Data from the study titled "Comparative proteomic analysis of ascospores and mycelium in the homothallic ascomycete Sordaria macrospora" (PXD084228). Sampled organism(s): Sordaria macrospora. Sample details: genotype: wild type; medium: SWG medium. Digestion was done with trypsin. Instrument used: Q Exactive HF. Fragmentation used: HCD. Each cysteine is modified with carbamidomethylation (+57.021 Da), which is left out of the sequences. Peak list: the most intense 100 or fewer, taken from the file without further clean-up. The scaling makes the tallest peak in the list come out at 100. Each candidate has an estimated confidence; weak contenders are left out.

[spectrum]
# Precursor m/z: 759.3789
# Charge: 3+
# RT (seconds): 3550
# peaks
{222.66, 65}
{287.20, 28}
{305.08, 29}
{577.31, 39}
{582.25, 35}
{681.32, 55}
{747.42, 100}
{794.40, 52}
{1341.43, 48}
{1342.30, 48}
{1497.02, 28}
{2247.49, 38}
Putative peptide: HEDTVVIYDSQELGIFSAPR [probable]
Mass error: +1.2 ppm; Bonds covered: 5 of 19; Protein: Rhodanese domain-containing protein (SMACR_07393, A0A8S8ZGU9); Organism: Sordaria macrospora; Precursor neutral mass: 2275.115 Da; Order not fixed by the main ion series: H1-V5, Y8-L13, G14-I15, F16-R20
Annotation: 747.42 = y7, 681.32 = b6, 794.40 = b7, 577.31 = y5, 582.25 = b5